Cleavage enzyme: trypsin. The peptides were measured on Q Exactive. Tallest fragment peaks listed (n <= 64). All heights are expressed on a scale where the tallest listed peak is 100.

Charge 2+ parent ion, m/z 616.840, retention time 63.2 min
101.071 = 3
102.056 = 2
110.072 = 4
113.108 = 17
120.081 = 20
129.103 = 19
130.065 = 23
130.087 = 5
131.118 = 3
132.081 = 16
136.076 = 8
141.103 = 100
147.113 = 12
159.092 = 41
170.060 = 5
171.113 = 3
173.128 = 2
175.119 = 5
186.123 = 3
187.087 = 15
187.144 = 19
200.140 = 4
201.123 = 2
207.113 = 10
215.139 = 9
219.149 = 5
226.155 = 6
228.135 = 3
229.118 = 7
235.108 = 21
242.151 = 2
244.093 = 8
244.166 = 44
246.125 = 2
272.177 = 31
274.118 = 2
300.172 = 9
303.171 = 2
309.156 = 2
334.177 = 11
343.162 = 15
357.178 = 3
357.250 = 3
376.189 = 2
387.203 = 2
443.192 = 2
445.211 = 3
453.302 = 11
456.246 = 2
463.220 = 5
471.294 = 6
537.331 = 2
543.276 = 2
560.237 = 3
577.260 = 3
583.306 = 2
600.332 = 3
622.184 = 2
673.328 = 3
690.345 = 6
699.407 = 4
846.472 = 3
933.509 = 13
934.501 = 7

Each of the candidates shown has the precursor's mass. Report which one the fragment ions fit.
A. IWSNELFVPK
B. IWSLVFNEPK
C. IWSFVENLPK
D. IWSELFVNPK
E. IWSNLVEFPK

IWSFVENLPK, labeled C. The b and y ions that match come to 6 for A, 6 for B, 10 for C, 6 for D and 6 for E.

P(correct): 0.99
Explained peaks: 102.056 imm. E, 120.081 imm. F, 129.103 y1-H2O, 130.087 y1-NH3, 147.113 y1, 159.092 imm. W, 226.155 y2-H2O, 244.166 y2, 272.177 a2, 300.172 b2, 334.177 int. SFV, 343.162 int. VEN, 357.178 int. ENL, 357.250 y3, 376.189 int. FVE, 387.203 b3, 456.246 int. VENL, 463.220 int. SFVE, 471.294 y4, 583.306 y5-NH3, 600.332 y5, 699.407 y6, 846.472 y7, 933.509 y8